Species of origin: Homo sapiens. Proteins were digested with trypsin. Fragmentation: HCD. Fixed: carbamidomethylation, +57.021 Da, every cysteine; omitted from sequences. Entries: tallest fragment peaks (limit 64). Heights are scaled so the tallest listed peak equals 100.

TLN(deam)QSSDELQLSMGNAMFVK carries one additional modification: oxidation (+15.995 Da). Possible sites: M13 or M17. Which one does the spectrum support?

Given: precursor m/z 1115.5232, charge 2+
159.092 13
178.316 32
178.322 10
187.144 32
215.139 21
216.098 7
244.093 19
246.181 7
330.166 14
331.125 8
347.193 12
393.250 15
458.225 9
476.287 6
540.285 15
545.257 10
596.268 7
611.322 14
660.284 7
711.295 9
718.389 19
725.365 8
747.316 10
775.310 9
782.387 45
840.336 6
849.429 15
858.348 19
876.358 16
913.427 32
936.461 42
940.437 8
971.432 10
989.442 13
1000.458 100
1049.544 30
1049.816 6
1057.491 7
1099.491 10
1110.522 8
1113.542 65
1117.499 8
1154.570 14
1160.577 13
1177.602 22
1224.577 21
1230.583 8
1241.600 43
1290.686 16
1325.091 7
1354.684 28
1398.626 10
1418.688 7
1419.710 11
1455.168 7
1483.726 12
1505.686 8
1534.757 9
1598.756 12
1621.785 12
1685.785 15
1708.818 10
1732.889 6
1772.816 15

The peptide is TLN(deam)QSSDELQLSMGNAM(ox)FVK, with the modification on M17. Compatible with y4 at 540.285, y5 at 611.322 and y7 at 782.387: M17. Not compatible: M13.

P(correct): 0.98
Labelled peaks: 1000.458 is y9; 1113.542 is y10; 782.387 is y7; 1241.600 is y11; 936.461 is y9-CH4SO; 187.144 is a2; 913.427 is y8; 1049.544 is y10-CH4SO; 1354.684 is y12; 1177.602 is y11-CH4SO; 215.139 is b2; 1224.577 is y11-NH3; 718.389 is y7-CH4SO; 244.093 is int N(deam)Q; 858.348 is b8-H2O; 876.358 is b8; 1290.686 is y12-CH4SO; 393.250 is y3; 1685.785 is y15; 849.429 is y8-CH4SO; 540.285 is y4; 1772.816 is y16; 330.166 is b3; 611.322 is y5; 989.442 is b9; 1598.756 is y14; 1483.726 is y13; 1621.785 is y15-CH4SO; 747.316 is b7; 545.257 is b5; 971.432 is b9-H2O; 1099.491 is b10-H2O; 1708.818 is y16-CH4SO; 1534.757 is y14-CH4SO; 458.225 is b4; 725.365 is y6; 1230.583 is b11; 331.125 is int N(deam)QS; 1117.499 is b10; 1505.686 is b14; 246.181 is y2; 216.098 is int QS; 476.287 is y4-CH4SO